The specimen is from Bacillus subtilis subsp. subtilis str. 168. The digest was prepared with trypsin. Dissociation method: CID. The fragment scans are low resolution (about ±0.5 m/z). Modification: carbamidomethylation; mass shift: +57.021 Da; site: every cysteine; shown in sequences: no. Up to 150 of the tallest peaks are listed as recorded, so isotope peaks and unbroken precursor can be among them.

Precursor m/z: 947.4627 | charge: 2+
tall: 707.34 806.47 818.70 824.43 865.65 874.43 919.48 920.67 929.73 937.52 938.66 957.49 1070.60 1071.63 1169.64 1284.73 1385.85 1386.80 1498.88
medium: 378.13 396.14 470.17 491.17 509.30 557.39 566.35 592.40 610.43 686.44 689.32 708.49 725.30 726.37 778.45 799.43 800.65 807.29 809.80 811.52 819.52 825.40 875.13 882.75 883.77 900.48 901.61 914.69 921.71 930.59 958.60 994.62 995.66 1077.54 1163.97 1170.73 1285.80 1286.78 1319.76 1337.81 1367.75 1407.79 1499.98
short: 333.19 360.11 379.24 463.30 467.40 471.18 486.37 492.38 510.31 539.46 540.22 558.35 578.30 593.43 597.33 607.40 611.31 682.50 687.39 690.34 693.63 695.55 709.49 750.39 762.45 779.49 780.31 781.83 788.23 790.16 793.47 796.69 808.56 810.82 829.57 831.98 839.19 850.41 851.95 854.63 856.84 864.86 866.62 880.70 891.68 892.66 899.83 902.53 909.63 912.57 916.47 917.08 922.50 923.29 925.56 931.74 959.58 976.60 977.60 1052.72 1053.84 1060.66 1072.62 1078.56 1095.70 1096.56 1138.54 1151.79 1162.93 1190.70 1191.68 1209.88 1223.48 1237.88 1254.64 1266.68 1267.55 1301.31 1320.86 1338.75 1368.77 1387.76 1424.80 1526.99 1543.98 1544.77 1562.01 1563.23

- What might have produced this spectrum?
  EEHLTDVIGTLESHGEK, confident

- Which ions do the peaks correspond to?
  818.70 y15(2+) | 1070.60 y10 | 957.49 y9 | 938.66 p-18(2+) | 824.43 b7 | 1385.85 y13 | 1169.64 y11 | 1284.73 y12 | 919.48 b8-18 | 707.34 b6-18 | 1071.63 y10+i | 806.47 b7-18 | 937.52 b8 | 1386.80 y13+i | 1498.88 y14 | 900.48 y8 | 1285.80 y12+i | 725.30 b6 | 799.43 y7 | 1170.73 y11+i | 958.60 y9+i | 557.39 y5 | 509.30 b4 | 825.40 b7+i | 491.17 b4-18 | 378.13 b3-18 | 592.40 b5-18 | 1499.98 y14+i | 807.29 b7-18+i | 994.62 b9 | 901.61 y8+i | 686.44 y6 | 1337.81 b12 | 726.37 b6+i | 610.43 b5 | 396.14 b3 | 1319.76 b12-18 | 1077.54 b10-18 | 708.49 b6-18+i | 995.66 b9+i | 1367.75 y13-18 | 333.19 y3 | 510.31 b4+i | 558.35 y5+i | 1078.56 b10-18+i | 1190.70 b11-18 | 1320.86 b12-18+i | 1191.68 b11-18+i | 976.60 b9-18 | 1424.80 b13 | 1338.75 b12+i | 593.43 b5-18+i | 1266.68 y12-18 | 1267.55 y12-18+i | 379.24 b3-18+i | 687.39 y6+i | 611.31 b5+i